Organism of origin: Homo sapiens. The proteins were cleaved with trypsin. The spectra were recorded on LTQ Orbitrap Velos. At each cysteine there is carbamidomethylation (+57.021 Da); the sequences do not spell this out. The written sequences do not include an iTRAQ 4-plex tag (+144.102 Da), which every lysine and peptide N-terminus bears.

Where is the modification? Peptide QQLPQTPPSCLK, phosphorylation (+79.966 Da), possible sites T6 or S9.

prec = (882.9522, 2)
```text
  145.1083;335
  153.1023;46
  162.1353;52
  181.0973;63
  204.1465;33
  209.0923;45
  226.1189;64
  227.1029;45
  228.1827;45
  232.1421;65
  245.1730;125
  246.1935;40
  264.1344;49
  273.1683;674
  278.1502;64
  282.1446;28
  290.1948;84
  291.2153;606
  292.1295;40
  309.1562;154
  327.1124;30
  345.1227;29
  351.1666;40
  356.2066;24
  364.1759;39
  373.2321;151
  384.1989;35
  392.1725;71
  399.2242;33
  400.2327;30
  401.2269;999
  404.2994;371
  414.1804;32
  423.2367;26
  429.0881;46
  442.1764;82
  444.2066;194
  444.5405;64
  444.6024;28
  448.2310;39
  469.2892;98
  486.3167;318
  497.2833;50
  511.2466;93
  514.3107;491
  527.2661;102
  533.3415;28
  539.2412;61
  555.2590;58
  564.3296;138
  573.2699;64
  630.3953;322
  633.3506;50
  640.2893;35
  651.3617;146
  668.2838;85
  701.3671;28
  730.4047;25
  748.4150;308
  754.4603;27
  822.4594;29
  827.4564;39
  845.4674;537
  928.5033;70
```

The modification is located at T6, i.e. QQLPQT(+79.97)PPSCLK. Evidence: y4 at 651.3617, y5 at 748.4150 and y6 at 845.4674. Fits T6. Does not fit S9.

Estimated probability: 0.99
Fragment matches: 401.2269 (b2), 273.1683 (b1), 291.2153 (y1), 845.4674 (y6), 514.3107 (b3), 404.2994 (y2), 145.1083 (tag ion), 486.3167 (a3), 748.4150 (y5), 373.2321 (a2), 651.3617 (y4), 564.3296 (y3), 245.1730 (a1), 442.1764 (PPSC internal), 928.5033 (y7-98), 226.1189 (PQ internal), 555.2590 (PPSCL internal), 497.2833 (b3-17), 633.3506 (y4-18), 264.1344 (PPS-18 internal), 827.4564 (y6-18), 384.1989 (b2-17), 327.1124 (PSC-18 internal), 822.4594 (b6-98), 345.1227 (PSC internal), 282.1446 (PPS internal), 423.2367 (y6(2+)), 730.4047 (y5-18)